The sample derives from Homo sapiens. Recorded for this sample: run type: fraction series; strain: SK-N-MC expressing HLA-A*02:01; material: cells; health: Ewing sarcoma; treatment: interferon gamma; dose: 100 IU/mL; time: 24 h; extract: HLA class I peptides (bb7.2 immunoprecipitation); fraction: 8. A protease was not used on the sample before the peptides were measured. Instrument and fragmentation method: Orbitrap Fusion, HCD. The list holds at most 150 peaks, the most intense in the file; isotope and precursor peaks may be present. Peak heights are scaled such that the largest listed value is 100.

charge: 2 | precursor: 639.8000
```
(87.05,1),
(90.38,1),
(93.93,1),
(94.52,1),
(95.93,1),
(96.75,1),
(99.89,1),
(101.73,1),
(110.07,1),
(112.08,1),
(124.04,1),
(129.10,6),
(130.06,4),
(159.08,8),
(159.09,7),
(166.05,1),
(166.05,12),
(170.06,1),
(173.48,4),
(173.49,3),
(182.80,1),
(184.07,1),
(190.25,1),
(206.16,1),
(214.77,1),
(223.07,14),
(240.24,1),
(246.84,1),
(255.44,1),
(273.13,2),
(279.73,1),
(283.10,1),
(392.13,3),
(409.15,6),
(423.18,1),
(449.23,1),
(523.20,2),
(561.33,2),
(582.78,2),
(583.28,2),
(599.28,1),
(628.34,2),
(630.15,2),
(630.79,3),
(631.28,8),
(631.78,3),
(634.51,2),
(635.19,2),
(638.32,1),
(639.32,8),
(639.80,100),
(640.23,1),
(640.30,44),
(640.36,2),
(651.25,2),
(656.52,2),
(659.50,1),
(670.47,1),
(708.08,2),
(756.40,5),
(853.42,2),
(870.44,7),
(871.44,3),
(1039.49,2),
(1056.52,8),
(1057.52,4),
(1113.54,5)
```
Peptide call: KLSNNAQNWGM[+15.9949]
Estimated probability: 99%
Modified residues: oxidation on M11 | Matched intensity: 76% | Cleavages seen: 5 of 10 | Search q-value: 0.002 | Organism: Homo sapiens | Precursor neutral mass: 1277.585 Da | Residues the ladder does not order: K1-A6
Annotation: 166.05 -> y1; 223.07 -> y2; 409.15 -> y3; 523.20 -> y4; 651.25 -> y5; 628.34 -> b6; 756.40 -> b7; 870.44 -> b8; 1056.52 -> b9; 1113.54 -> b10; 159.08 -> y2-CH4SO; 853.42 -> b8-NH3; 1039.49 -> b9-NH3; 630.79 -> parent-H2O^2+; 631.28 -> parent-NH3^2+; 639.80 -> parent^2+; 87.05 -> imm(N); 159.09 -> imm(W); 631.78 -> parent-NH3^2+ iso1; 640.30 -> parent^2+ iso1; 871.44 -> b8 iso1; 1057.52 -> b9 iso1